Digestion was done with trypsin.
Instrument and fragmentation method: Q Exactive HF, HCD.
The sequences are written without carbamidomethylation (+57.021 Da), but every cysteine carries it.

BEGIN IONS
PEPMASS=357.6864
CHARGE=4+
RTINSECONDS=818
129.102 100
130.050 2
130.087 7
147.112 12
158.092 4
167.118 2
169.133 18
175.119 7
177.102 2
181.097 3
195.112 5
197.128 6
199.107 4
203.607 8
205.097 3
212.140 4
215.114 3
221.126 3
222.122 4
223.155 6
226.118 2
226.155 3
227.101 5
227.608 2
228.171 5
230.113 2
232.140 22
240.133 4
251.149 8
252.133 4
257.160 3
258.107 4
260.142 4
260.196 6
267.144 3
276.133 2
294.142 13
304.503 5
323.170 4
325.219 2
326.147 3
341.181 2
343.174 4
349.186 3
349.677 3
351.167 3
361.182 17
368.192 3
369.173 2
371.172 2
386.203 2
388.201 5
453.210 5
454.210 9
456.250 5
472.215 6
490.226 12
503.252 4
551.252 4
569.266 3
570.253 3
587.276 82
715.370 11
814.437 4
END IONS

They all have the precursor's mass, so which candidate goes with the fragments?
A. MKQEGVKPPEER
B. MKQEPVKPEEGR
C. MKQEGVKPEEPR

Option B: MKQEPVKPEEGR. b and y ion matches: 5 for A, 13 for B and 6 for C.

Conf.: firm
Fragment matches:
mz,ion
158.09,y1-NH3
169.13,int PV-CO
175.12,y1
181.10,y3²⁺
197.13,int PV
199.11,int EP-CO
215.11,y2-NH3
226.16,int KP
227.10,int EP
228.17,int VK
230.11,int QE-CO
232.14,y2
257.16,int KQ
258.11,int QE
260.14,b2
294.14,y5²⁺
304.50,y8³⁺
343.17,y3-H2O
349.19,y6-H2O²⁺
349.68,y6-NH3²⁺
361.18,y3
368.19,int KQE-H2O
371.17,b3-NH3
386.20,int KQE
388.20,b3
456.25,y8²⁺
472.22,y4-H2O
490.23,y4
569.27,y5-H2O
570.25,y5-NH3
587.28,y5
715.37,y6
814.44,y7